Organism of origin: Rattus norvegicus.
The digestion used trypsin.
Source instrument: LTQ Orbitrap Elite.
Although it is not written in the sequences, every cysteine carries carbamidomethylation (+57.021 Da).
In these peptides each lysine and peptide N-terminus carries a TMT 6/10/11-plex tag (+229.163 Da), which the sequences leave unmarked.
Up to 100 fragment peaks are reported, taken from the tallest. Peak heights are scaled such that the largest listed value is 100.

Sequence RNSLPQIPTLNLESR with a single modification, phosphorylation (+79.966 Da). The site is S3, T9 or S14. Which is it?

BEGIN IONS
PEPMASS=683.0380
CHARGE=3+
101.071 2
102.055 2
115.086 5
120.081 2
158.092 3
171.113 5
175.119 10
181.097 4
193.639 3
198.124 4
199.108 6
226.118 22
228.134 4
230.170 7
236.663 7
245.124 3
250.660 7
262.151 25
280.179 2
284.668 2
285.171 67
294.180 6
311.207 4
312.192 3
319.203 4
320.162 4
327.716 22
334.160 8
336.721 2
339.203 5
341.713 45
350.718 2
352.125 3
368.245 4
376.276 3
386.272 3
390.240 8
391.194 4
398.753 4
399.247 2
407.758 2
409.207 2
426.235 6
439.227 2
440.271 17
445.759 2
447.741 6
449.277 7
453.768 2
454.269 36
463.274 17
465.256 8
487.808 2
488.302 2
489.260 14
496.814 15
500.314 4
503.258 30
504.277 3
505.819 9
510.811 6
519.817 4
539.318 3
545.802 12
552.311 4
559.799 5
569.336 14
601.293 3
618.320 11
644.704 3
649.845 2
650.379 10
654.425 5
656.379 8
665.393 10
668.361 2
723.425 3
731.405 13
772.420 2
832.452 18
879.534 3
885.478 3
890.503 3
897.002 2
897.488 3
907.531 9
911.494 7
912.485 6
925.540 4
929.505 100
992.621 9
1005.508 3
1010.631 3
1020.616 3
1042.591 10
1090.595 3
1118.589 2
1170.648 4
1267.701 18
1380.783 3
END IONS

S3 fits b6++ at 503.258, y8 at 929.505 and y11 at 1267.701; the alternative, T9, fails to. With the modification on S3 there is a fit to y2 at 262.151, b6++ at 503.258 and y8 at 929.505; with it on S14 there is not. It is on S3, making the peptide RNS[Phospho]LPQIPTLNLESR.

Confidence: 99%
Marked peaks:
m/z 101.071: imm. Q
m/z 102.055: imm. E
m/z 158.092: y1-NH3
m/z 171.113: internal-PT-CO
m/z 175.119: y1
m/z 181.097: internal-PT-H2O
m/z 193.639: b1++
m/z 198.124: internal-PQ-CO
m/z 199.108: internal-PT
m/z 226.118: internal-PQ
m/z 228.134: internal-LN
m/z 230.170: intact tag
m/z 245.124: y2-NH3
m/z 250.660: b2++
m/z 262.151: y2
m/z 285.171: b3-H3PO4++
m/z 294.180: internal-IPT-H2O
m/z 312.192: internal-IPT
m/z 334.160: b3++
m/z 339.203: internal-LPQ
m/z 341.713: b4-H3PO4++
m/z 386.272: b1
m/z 390.240: b5-H3PO4++
m/z 391.194: y3
m/z 426.235: internal-PTLN
m/z 439.227: b5++
m/z 454.269: b6-H3PO4++
m/z 465.256: y8++
m/z 500.314: b2
m/z 503.258: b6++
m/z 504.277: y4
m/z 510.811: b7-H3PO4++
m/z 539.318: internal-PTLNL
m/z 559.799: b7++
m/z 569.336: b3-H3PO4
m/z 601.293: y5-NH3
m/z 618.320: y5
m/z 649.845: b9-H2O++
m/z 650.379: precursor-H3PO4+++
m/z 668.361: internal-PTLNLE
m/z 723.425: b11-H3PO4++
m/z 731.405: y6
m/z 772.420: b11++
m/z 832.452: y7
m/z 907.531: b6-H3PO4
m/z 911.494: y8-H2O
m/z 912.485: y8-NH3
m/z 929.505: y8
m/z 1005.508: b6
m/z 1020.616: b7-H3PO4
m/z 1042.591: y9
m/z 1090.595: a7
m/z 1118.589: b7
m/z 1170.648: y10
m/z 1267.701: y11
m/z 1380.783: y12